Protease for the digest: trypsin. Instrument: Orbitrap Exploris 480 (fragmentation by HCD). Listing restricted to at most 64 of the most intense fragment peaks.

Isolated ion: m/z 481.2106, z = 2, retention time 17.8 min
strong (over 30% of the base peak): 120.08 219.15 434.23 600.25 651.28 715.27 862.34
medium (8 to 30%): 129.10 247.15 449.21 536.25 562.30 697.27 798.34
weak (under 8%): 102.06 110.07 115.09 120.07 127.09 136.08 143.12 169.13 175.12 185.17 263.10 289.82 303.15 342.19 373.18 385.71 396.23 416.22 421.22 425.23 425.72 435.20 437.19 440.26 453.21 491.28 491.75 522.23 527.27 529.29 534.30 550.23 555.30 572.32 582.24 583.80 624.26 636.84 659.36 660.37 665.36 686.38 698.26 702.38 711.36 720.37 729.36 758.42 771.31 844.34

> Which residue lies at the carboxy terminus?
Methionine, symbol M.

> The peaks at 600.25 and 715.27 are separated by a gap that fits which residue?
Delta = 115.02; match: aspartate (D) (residue mass 115.03).

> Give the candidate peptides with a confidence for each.
VFDYRDM[Oxidation]
Certainty: very high, 99%

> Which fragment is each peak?
ion	m/z
y1-CH4SO	102.06
imm. F	120.08
imm. Y	136.08
a2	219.15
b2	247.15
FD internal	263.10
y3-CH4SO	373.18
DYR internal	435.20
y3	437.19
y4-CH4SO	536.25
DYRD internal	550.23
y4	600.25
y5-CH4SO	651.28
y5-H2O	697.27
y5	715.27
y6-CH4SO	798.34
y6	862.34

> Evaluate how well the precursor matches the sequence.
The expected m/z is 481.2078, making the error +5.7 ppm.

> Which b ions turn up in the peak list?
b2.

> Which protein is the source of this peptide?
Phenylacetate-coenzyme A ligase (SAMN02745219_00225, A0A1M6APC6, Desulfofundulus thermosubterraneus), residues 422 to 428.